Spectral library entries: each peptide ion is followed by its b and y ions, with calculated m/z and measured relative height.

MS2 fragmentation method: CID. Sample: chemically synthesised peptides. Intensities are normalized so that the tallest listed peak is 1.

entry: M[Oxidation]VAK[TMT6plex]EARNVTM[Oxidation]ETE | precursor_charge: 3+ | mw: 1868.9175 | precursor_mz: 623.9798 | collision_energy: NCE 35
m/z	intensity	ion
811.416	1.00	b12++
861.948	1.00	y13++
746.894	0.62	b11++
812.414	0.53	y12++
673.377	0.43	b10++
573.319	0.13	b8++
249.108	0.10	y2+
516.297	0.10	b7++
525.186	0.10	y4+
804.449	0.10	b5+
498.227	0.07	y8++
776.896	0.07	y11++
378.151	0.06	y3+
338.207	0.04	b4++
402.728	0.04	b5++
675.406	0.04	b4+
247.111	0.03	b2+
438.247	0.03	b6++
725.302	0.03	y6+
995.446	0.03	y8+
533.745	0.01	y9++
598.267	0.01	y10++
839.345	0.01	y7+

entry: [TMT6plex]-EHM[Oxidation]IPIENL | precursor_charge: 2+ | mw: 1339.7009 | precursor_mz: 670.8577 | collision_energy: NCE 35
m/z	intensity	ion
605.310	1.00	b8++
756.391	0.94	b4+
585.324	0.62	y5+
548.289	0.45	b7++
966.528	0.16	b6+
483.768	0.12	b6++
643.307	0.10	b3+
1095.571	0.07	b7+
496.272	0.05	b2+
378.699	0.04	b4++
375.187	0.03	y3+
427.226	0.03	b5++
698.408	0.03	y6+
246.145	0.02	y2+
359.213	0.01	b1+
845.444	0.01	y7+
853.444	0.01	b5+

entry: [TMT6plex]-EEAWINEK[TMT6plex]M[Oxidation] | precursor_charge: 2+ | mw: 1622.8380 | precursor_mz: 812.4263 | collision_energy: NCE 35
m/z	intensity	ion
729.903	1.00	b8++
488.255	0.33	b2+
745.372	0.33	b4+
559.292	0.17	b3+
766.397	0.17	y4+
858.456	0.17	b5+
1101.541	0.17	b7+